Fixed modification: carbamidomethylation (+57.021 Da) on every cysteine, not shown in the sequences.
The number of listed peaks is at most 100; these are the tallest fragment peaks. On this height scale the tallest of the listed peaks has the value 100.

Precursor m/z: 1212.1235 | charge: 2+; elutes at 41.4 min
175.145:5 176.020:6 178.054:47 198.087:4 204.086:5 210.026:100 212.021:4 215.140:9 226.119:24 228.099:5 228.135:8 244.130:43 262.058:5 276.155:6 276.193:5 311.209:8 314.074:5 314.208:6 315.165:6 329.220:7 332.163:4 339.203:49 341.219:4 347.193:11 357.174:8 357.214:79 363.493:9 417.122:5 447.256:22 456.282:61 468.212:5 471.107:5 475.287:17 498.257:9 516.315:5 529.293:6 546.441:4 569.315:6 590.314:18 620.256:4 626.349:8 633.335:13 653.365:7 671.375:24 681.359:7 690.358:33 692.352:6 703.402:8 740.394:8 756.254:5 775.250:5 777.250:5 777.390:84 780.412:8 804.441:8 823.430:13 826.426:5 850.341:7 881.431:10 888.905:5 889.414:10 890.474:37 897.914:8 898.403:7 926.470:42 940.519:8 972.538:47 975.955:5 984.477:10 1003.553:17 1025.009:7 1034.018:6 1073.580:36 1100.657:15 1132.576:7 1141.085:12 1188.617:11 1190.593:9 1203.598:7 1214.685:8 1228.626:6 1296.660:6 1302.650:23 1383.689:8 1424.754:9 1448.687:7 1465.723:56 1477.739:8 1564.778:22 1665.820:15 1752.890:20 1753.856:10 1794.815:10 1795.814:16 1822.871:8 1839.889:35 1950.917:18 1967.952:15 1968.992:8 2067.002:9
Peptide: (+43.01)-VTIVQSSTVYNDTPATIDKAEK
Certainty: 45%
Competing matches: (+43.01)-VTIVQSSTVYNDTPATLDKAEK - 45%
Leucine and isoleucine cannot be told apart here.
Measured neutral mass: 2422.232 Da
Fragment ions, taking the likeliest candidate: 357.21: b3 | 456.28: b4 | 1465.72: y13 | 339.20: b3-18 | 972.54: y9 | 244.13: b2 | 1073.58: y10 | 1839.89: y17 | 671.38: b6 | 226.12: b2-18 | 1302.65: y12 | 1564.78: y14 | 1752.89: y16 | 1950.92: y18-17 | 590.31: y5 | 475.29: y4 | 1665.82: y15 | 1967.95: y18 | 1141.09: y21(2+) | 347.19: y3 | 1188.62: y11 | 984.48: y18(2+) | 215.14: int TI | 498.26: int PATID | 2067.00: y19 | 703.40: y6 | 740.39: b7-18 | 804.44: y7 | 1822.87: y17-17 | 228.14: int VQ | 940.52: b9-18 | 626.35: int PATIDK | 329.22: a3 | 1448.69: y13-17 | 1203.60: precursor-17(2+) | 653.37: b6-18 | 1132.58: y21-17(2+) | 1025.01: y19-18(2+) | 314.21: int TIV | 1034.02: y19(2+) | 315.17: int VQS | 276.16: y2 | 975.96: y18-17(2+) | 341.22: int IVQ

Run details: The sample is from Arabidopsis thaliana. Sample conditions: strain: Col-0; material: seedlings; time: 2 weeks old. The proteins were cleaved with trypsin. Spectra were recorded on Q Exactive using HCD fragmentation.